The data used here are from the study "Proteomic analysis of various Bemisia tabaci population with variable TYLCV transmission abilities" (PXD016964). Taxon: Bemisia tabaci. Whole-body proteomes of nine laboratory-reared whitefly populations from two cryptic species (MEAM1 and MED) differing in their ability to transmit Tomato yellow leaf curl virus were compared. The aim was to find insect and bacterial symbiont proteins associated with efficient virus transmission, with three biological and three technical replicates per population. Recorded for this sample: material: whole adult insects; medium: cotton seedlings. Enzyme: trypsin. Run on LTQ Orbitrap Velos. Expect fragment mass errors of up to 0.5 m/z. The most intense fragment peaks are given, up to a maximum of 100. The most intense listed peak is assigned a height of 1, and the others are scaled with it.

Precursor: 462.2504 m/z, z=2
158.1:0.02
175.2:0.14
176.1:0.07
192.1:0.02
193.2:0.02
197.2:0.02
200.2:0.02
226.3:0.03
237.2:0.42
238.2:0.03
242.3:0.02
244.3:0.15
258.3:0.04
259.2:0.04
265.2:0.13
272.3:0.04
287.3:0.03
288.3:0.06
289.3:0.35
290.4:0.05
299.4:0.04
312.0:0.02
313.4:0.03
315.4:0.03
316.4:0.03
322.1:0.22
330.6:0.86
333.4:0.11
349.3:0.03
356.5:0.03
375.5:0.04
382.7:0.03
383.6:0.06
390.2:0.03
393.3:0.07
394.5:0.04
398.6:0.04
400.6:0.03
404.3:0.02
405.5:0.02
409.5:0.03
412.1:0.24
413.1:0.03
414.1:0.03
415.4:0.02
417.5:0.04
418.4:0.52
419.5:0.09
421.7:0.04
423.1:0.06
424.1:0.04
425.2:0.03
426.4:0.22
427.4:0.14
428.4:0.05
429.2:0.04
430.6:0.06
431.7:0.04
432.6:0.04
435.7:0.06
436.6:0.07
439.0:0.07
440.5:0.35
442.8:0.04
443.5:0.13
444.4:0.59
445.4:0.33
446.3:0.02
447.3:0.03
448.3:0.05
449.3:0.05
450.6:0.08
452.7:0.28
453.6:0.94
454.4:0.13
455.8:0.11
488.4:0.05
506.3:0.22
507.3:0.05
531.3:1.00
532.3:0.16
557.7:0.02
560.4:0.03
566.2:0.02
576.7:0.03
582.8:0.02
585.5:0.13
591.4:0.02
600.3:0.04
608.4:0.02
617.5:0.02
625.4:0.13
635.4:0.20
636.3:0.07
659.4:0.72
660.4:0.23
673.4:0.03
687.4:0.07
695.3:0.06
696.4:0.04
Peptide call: TYKIENR
Conf.: 99%
Lower-ranked matches: none found
PTMs: none
Precursor error: -1.1 ppm
Protein match: Eukaryotic translation initiation factor 3 subunit G (BEMITA_LOCUS10083, A0A9P0F4C5)
Precursor neutral mass: 922.486 Da
Explained peaks: 175.2 y(1) | 237.2 a(2) | 265.2 b(2) | 289.3 y(2) | 330.6 y(5)(2+) | 418.4 y(3) | 419.5 y(3) 13C | 453.6 precursor-H2O(2+) | 506.3 b(4) | 507.3 b(4) 13C | 531.3 y(4) | 532.3 y(4) 13C | 635.4 b(5) | 636.3 b(5) 13C | 659.4 y(5) | 660.4 y(5) 13C